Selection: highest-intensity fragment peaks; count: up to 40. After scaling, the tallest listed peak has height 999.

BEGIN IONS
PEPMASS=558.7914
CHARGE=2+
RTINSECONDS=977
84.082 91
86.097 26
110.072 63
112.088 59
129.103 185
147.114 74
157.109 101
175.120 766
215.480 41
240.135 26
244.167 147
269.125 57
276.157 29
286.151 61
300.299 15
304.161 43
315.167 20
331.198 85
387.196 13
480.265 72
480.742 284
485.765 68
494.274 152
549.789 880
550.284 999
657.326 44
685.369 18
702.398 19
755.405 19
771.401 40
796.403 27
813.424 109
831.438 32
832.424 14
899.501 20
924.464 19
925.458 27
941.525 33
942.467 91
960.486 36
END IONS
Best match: ERERELER (0.50); ERELERER (0.20)
The evidence is split between these peptides.
What each peak is for the leading candidate: 86.10 -> imm L/I; 112.09 -> imm R-17; 157.11 -> y1-18; 175.12 -> y1; 269.13 -> b2-17; 286.15 -> b2; 304.16 -> y2; 387.20 -> a3; 485.77 -> y7-17(2+); 494.27 -> y7(2+); 549.79 -> precursor-18(2+); 550.28 -> precursor-17(2+); 685.37 -> y5-17; 702.40 -> y5; 796.40 -> b6-17; 813.42 -> b6; 831.44 -> y6; 924.46 -> b7-18; 942.47 -> b7

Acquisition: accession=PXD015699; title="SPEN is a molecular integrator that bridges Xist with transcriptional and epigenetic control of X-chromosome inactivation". Taxonomy: Mus musculus. For digestion, trypsin was used. Instrument: Q Exactive HF-X; fragmentation: HCD.